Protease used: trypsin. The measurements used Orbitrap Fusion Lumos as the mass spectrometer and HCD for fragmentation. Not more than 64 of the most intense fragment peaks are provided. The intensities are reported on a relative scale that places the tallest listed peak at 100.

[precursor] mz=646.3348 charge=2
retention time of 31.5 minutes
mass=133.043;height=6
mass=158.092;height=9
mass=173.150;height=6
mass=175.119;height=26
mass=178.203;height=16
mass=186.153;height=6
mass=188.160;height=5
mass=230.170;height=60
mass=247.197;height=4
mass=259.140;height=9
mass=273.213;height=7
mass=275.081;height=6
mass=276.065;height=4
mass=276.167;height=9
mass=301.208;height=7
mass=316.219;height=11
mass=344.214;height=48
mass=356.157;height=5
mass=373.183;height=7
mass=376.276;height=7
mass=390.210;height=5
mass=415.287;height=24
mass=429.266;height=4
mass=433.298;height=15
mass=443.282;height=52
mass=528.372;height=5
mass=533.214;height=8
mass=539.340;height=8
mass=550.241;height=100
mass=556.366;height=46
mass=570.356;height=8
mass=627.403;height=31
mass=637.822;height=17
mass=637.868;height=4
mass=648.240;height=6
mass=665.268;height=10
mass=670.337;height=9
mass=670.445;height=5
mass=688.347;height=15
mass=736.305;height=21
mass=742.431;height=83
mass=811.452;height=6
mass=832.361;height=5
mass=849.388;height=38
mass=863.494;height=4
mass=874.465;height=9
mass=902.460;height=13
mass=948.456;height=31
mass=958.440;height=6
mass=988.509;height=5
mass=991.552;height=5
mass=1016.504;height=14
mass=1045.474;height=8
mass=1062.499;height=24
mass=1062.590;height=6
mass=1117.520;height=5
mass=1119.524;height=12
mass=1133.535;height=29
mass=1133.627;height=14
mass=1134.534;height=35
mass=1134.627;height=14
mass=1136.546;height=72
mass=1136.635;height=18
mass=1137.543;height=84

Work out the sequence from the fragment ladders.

The precursor at m/z 646.3348, charge 2+, has a neutral mass of 1290.655 Da.

y fragments, read from the C-terminus, starting with one water and one proton (19.018):
y1 175.119: +156.101 = R
y2 276.167: +101.048 = T
y3 390.210: +114.043 = N
y4 550.241: +160.031 = C(+57.02)
y5 665.268: +115.027 = D
y6 736.305: +71.037 = A
y7 849.388: +113.083 = L/I
y8 948.456: +99.068 = V
MH+ - last y ion: 343.21 = N with the terminal +229.16

b ladder (N-terminus first), start = proton (1.007):
b1 344.214: +343.207 = N with the terminal +229.16
b2 443.282: +99.068 = V
b3 556.366: +113.084 = L/I
b4 627.403: +71.037 = A
b5 742.431: +115.028 = D
b6 902.460: +160.029 = C(+57.02)
b7 1016.504: +114.044 = N
The whole peptide (MH+ - H2O) lies 257.15 above the last b ion, matching a gap that fits R + T (order open)

The match is [TMT6plex]-NVLADC[Carbamidomethyl]NTR (calculated mass 1290.655 Da). The masses do not tell L from I, so that choice is not read from the ladders.

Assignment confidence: 99%
Identified fragments: 175.119 -> y1, 276.167 -> y2, 390.210 -> y3, 550.241 -> y4, 665.268 -> y5, 736.305 -> y6, 849.388 -> y7, 948.456 -> y8, 344.214 -> b1, 443.282 -> b2, 556.366 -> b3, 627.403 -> b4, 742.431 -> b5, 902.460 -> b6, 1016.504 -> b7, 158.092 -> y1-17, 259.140 -> y2-17, 373.183 -> y3-17, 533.214 -> y4-17, 648.240 -> y5-17, 832.361 -> y7-17, 539.340 -> b3-17, 316.219 -> a1, 415.287 -> a2, 528.372 -> a3, 874.465 -> a6, 988.509 -> a7, 637.822 -> precursor-17^2, 275.081 -> int(C[Carbamidomethyl]N), 276.065 -> int(DC[Carbamidomethyl]), 133.043 -> Imm-C(cam), 230.170 -> intact tag